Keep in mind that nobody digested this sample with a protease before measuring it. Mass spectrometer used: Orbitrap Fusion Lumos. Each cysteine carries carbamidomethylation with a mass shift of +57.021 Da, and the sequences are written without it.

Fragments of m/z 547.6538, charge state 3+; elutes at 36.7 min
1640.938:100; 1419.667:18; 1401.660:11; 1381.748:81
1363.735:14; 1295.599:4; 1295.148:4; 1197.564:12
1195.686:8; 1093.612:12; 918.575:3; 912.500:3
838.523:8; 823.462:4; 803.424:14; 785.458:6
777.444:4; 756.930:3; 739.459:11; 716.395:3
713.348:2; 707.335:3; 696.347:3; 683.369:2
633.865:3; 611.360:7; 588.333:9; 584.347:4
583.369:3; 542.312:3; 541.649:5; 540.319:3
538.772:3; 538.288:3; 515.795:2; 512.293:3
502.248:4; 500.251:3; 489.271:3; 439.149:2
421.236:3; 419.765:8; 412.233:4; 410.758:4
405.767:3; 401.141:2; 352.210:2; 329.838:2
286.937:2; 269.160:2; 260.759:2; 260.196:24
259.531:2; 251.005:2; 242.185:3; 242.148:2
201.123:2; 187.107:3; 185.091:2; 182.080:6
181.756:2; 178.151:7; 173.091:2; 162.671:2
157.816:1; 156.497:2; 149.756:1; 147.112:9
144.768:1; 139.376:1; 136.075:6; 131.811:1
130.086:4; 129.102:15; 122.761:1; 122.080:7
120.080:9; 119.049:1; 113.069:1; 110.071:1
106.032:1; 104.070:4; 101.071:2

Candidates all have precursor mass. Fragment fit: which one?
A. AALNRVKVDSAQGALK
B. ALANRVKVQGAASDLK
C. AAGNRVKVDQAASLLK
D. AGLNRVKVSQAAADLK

(D)
b and y ions with a match: 4 for A, 5 for B, 4 for C and 16 for D.

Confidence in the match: 0.99
Assigned peaks: 147.11 [y1], 260.20 [y2], 588.33 [y6], 716.40 [y7], 803.42 [y8], 515.80 [y10++], 785.46 [y15++], 242.15 [b3], 512.29 [b5], 611.36 [b6], 739.46 [b7], 838.52 [b8], 419.77 [b8++], 1195.69 [b12], 633.87 [b13++], 1381.75 [b14], 129.10 [y1-H2O], 130.09 [y1-NH3], 242.19 [y2-H2O], 410.76 [b8-H2O++], 1363.74 [b14-H2O], 101.07 [a2], 583.37 [a6], 541.65 [parent-H2O+++], 1640.94 [parent], 187.11 [int VS]